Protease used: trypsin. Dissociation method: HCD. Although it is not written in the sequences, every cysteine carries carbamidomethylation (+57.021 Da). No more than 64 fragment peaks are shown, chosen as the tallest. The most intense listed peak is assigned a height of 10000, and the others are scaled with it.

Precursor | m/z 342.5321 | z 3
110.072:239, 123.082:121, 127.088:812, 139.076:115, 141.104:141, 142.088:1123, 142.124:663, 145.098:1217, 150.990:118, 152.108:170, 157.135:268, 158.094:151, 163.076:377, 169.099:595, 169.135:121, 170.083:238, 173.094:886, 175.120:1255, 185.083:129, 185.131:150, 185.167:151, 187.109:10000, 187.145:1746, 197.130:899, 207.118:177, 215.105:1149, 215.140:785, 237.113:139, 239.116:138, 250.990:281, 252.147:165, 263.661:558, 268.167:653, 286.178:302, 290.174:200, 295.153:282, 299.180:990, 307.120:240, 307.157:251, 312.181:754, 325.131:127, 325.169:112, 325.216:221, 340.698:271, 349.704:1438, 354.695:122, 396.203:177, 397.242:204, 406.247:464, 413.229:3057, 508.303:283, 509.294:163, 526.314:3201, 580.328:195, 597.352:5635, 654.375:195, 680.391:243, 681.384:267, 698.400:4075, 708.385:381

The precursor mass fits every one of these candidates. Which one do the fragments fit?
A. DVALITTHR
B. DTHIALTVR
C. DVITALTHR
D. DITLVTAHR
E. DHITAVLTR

The answer is C, DVITALTHR. How many b and y ions match? 6 for A, 1 for B, 12 for C, 2 for D and 1 for E.

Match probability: 0.99
Peak assignments:
110.072 → immonium H
145.098 → internal-TA-CO
157.135 → internal-AL-CO
158.094 → y1-NH3
173.094 → internal-TA
175.120 → y1
185.131 → internal-AL
187.109 → a2
187.145 → internal-IT-CO
197.130 → internal-IT-H2O
207.118 → y3^2
215.105 → b2
215.140 → internal-IT
239.116 → internal-TH
263.661 → y4^2
268.167 → internal-ITA-H2O
286.178 → internal-ITA
290.174 → y5-H2O^2
295.153 → y2-NH3
299.180 → y5^2
312.181 → y2
340.698 → y6-H2O^2
349.704 → y6^2
396.203 → y3-NH3
397.242 → y7-H2O^2
406.247 → y7^2
413.229 → y3
508.303 → y4-H2O
526.314 → y4
580.328 → y5-NH3
597.352 → y5
680.391 → y6-H2O
698.400 → y6